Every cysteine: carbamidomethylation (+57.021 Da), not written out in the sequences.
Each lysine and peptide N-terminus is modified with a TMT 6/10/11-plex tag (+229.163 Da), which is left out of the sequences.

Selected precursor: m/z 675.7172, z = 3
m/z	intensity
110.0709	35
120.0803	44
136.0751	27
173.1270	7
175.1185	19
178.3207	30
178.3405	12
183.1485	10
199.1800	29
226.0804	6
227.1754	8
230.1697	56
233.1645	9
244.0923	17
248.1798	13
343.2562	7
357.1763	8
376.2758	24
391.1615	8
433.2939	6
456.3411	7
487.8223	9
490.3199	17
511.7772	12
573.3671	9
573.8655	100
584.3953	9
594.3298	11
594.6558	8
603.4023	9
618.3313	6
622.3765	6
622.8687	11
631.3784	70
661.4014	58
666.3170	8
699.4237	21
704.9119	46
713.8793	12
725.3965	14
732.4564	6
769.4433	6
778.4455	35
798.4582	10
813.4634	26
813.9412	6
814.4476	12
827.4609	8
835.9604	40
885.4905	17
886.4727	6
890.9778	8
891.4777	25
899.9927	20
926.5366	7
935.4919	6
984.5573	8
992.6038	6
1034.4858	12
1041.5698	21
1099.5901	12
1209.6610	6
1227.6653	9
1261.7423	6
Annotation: 175.1185: y(1); 661.4014: y(5); 798.4582: y(6); 885.4905: y(7); 984.5573: y(8); 1099.5901: y(9); 343.2562: b(1); 456.3411: b(2); 584.3953: b(4); 699.4237: b(5); 813.4634: b(6); 926.5366: b(7); 1041.5698: b(8); 1227.6653: b(10); 1209.6610: b(10)-H2O; 835.9604: b(14)-NH3++; 244.0923: int. GAD; 357.1763: int. LGAD; 110.0709: imm(H); 136.0751: imm(Y); 230.1697: intact tag
Best candidate: ILGADNIDVSHPIIYR
Match probability: 99%
Modified residues: only the fixed ones | Error: +2.0 ppm | Matched intensity: 37% | Protein match: Protein fem-1 homolog B (FEM1B, Q9UK73) | Position in protein: 335-350 | Neutral mass: 2024.130 Da

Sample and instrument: Species: Homo sapiens. Enzymatic digestion was performed using trypsin. Instrument used: Orbitrap Fusion Lumos. Fragmentation used: HCD.